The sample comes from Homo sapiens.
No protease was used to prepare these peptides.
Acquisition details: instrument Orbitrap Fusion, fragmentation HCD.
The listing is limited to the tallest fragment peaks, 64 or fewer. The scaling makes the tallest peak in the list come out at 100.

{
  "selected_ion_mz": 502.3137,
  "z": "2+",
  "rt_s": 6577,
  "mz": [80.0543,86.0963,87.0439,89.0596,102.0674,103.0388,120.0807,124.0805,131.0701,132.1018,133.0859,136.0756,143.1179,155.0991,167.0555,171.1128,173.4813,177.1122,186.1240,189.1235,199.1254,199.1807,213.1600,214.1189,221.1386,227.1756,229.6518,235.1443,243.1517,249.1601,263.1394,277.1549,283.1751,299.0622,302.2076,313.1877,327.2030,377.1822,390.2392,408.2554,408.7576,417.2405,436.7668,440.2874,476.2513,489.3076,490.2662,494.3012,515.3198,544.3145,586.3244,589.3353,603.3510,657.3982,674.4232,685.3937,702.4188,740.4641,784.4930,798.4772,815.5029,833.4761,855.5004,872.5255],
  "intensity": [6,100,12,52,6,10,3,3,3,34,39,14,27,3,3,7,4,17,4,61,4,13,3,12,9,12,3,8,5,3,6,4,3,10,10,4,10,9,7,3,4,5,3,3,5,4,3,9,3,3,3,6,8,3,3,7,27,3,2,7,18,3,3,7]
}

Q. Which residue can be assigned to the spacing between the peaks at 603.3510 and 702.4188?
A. The gap comes to 99.0678. The residue that fits is valine (V), residue mass 99.0684.

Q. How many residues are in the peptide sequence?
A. Length: 9 residues.

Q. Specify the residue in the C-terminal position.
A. L/I, leucine or isoleucine.

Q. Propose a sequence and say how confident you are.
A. LLYVNVIGL
Confidence in the match: firm

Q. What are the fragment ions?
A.
y1+	132.1018
y2+	189.1235
y3+	302.2076
y5+	515.3198
b2+	227.1756
b3+	390.2392
b4+	489.3076
b5+	603.3510
b6+	702.4188
b7+	815.5029
b8+	872.5255
y2-H2O+	171.1128
b5-NH3+	586.3244
b6-NH3+	685.3937
b7-NH3+	798.4772
b8-NH3+	855.5004
a2+	199.1807
a6+	674.4232
internal-VN-CO	186.1240
internal-VI	213.1600
internal-VN	214.1189
internal-YV-CO	235.1443
internal-LY-CO	249.1601
internal-YV	263.1394
internal-LY	277.1549
internal-VNV	313.1877
internal-NVI	327.2030
internal-YVN	377.1822
internal-YVNV	476.2513
internal-LYVN	490.2662
imm(L/I)	86.0963
imm(Y)	136.0756

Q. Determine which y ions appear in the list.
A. y1, y2, y3 and y5.

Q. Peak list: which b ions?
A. b2, b3, b4, b5, b6, b7 and b8.

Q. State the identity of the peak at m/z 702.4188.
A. m/z 702.4188: b6+, the first 6 residues (LLYVNV), charge 1+.